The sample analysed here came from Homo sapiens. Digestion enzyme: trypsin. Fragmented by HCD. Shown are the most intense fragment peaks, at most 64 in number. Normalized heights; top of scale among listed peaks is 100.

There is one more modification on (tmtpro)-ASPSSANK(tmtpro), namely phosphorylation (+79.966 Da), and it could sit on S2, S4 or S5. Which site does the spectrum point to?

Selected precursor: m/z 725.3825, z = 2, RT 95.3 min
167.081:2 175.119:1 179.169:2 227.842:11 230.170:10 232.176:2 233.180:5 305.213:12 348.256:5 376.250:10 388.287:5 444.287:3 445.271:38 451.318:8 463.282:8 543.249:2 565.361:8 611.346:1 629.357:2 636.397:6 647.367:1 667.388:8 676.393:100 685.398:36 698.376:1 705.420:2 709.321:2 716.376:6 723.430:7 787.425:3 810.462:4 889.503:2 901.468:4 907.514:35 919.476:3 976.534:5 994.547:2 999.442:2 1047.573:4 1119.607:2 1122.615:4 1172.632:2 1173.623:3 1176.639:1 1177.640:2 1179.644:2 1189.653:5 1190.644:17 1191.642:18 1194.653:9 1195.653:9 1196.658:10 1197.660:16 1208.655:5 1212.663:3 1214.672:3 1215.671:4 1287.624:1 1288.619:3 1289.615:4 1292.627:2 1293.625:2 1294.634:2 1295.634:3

Answer: S2 ((tmtpro)-AS(ph)PSSANK(tmtpro)). b2 at 543.249, y5 at 810.462 and y6 at 907.514 will fit S2 but will not fit S4. There is a fit between y4 at 723.430, y5 at 810.462 and y6 at 907.514 and S2, and none between y4 at 723.430, y5 at 810.462 and y6 at 907.514 and S5.

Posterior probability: 99%
Fragment matches: 305.213 tag ion, 348.256 a1, 376.250 b1, 445.271 b2-H3PO4, 451.318 y1, 543.249 b2, 565.361 y2, 629.357 b4-H3PO4, 636.397 y3, 676.393 parent-H3PO4++, 705.420 y4-H2O, 709.321 b4-H2O, 716.376 parent-H2O++, 723.430 y4, 787.425 b6-H3PO4, 810.462 y5, 889.503 y6-H2O, 901.468 b7-H3PO4, 907.514 y6, 976.534 y7-H3PO4, 999.442 b7